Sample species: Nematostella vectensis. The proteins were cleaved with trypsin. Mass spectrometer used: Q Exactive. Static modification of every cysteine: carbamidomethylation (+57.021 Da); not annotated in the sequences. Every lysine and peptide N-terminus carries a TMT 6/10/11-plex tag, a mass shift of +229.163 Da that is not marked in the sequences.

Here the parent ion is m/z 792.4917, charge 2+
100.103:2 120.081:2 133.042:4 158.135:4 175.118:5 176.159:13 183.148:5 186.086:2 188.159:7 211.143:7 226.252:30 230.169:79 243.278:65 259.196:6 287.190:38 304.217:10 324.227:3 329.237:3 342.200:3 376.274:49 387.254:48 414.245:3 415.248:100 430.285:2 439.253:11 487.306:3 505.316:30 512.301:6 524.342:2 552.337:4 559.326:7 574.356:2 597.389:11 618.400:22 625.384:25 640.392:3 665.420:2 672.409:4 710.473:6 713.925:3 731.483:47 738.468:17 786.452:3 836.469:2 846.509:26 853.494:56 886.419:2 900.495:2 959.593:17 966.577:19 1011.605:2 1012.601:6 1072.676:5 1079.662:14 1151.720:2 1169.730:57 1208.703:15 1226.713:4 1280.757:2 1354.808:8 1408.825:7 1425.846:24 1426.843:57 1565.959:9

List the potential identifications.
GQPLLDLLEK
ID confidence: 99%

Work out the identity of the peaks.
183.15 internal PL-CO, 211.14 internal PL, 230.17 cleaved tag, 259.20 a1+, 287.19 b1+, 324.23 internal PLL, 342.20 internal LLD, 376.27 y1+, 387.25 a2+, 415.25 b2+, 439.25 internal PLLD, 487.31 y2-H2O+, 505.32 y2+, 512.30 b3+, 552.34 internal PLLDL, 597.39 a4+, 618.40 y3+, 625.38 b4+, 640.39 y9-H2O++, 665.42 internal PLLDLL, 710.47 a5+, 731.48 y4+, 738.47 b5+, 836.47 b6-NH3+, 846.51 y5+, 853.49 b6+, 959.59 y6+, 966.58 b7+, 1072.68 y7+, 1079.66 b8+, 1151.72 y8-H2O+, 1169.73 y8+, 1208.70 b9+, 1280.76 y9-NH3+

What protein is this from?
Endothelin-converting enzyme 1 (NEMVEDRAFT_v1g105766, A7S632), residues 106 to 115.